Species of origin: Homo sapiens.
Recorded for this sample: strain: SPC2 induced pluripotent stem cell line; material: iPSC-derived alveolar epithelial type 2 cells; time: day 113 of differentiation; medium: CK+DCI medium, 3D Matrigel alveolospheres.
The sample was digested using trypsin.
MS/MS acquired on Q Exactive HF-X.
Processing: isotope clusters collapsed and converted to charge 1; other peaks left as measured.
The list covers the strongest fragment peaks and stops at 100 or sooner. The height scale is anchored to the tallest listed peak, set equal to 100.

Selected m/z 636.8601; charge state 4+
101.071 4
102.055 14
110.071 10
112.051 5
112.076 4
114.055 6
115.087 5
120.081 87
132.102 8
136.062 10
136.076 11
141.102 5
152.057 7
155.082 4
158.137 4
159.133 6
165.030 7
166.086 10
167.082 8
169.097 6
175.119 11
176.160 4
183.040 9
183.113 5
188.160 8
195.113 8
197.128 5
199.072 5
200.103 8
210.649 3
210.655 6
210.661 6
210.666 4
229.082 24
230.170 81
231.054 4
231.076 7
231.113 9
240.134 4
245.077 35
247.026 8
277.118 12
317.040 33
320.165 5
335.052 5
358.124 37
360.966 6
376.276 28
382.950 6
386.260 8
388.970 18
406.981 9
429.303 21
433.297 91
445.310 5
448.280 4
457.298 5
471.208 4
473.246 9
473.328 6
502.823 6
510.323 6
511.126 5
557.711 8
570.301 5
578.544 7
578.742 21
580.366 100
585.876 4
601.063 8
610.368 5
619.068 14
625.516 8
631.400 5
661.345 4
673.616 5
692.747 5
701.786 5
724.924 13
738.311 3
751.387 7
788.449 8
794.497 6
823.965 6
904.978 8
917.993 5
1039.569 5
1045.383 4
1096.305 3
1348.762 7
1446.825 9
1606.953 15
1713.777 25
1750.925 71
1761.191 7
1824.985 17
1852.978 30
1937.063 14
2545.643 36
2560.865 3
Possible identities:
  (+42.01)-ADEIAK(+229.16)AQVARPGGDTIFGK(+229.16) (90%)
Chemical formula: C107[13C]8H188N28[15N]2O34 | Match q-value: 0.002 | Protein: Adenosine 5'-monophosphoramidase HINT1 (HINT1, P49773) | Position in protein: 2-21 | Organism: Homo sapiens | Order not fixed by the main ion series: A5-Q8, V9-D15, T16-I17
Marked peaks:
101.07 → Q immonium
102.06 → E immonium
114.06 → b1
120.08 → F immonium
229.08 → b2
230.17 → whole tag
358.12 → b3
376.28 → y1
433.30 → y2
471.21 → b4
580.37 → y3
794.50 → y5
1446.83 → y12
1750.93 → b15